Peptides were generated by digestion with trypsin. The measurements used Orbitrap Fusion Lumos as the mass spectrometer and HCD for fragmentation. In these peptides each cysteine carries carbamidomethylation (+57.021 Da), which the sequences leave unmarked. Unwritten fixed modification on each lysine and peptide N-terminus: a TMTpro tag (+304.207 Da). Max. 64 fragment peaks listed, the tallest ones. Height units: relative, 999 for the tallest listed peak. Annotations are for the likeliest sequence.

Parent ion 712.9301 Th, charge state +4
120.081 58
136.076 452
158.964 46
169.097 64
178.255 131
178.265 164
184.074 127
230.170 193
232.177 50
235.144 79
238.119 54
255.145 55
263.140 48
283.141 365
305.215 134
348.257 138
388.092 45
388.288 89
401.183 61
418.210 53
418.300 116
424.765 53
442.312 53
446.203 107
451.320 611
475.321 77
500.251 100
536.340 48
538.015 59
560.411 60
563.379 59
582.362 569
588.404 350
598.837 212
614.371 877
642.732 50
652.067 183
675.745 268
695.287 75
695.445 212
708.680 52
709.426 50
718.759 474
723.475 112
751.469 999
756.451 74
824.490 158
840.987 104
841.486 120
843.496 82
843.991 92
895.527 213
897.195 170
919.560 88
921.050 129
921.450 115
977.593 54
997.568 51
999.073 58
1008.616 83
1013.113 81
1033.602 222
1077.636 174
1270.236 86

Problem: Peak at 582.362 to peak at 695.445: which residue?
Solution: The match is leucine or isoleucine (L/I): gap 113.083, residue mass 113.084.

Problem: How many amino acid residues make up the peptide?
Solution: Peptide length = 14 residues.

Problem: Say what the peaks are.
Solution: 451.320: y(1) +K, 582.362: y(2) +M, 695.445: y(3) +I, 824.490: y(4) +E, 895.527: y(5) +A, 1008.616: y(6) +I, 538.015: b(6) 3+, 921.050: b(8) 2+ +ND, 614.371: b(8) 3+, 977.593: b(9) 2+ +I, 652.067: b(9) 3+, 1013.113: b(10) 2+ +A, 675.745: b(10) 3+, 1077.636: b(11) 2+ +E, 718.759: b(11) 3+, 756.451: b(12) 3+ +I, 348.257: a(1), 708.680: parent-NH3 4+, 305.215: intact tag

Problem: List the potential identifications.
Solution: AKEKLENDIAEIMK [firm]

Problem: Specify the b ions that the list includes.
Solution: b6, b8, b9, b10, b11 and b12.

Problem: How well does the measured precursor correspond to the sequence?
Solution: Referenced to the computed m/z of 712.9294, the error is +0.9 ppm.

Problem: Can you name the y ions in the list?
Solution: y1, y2, y3, y4, y5 and y6.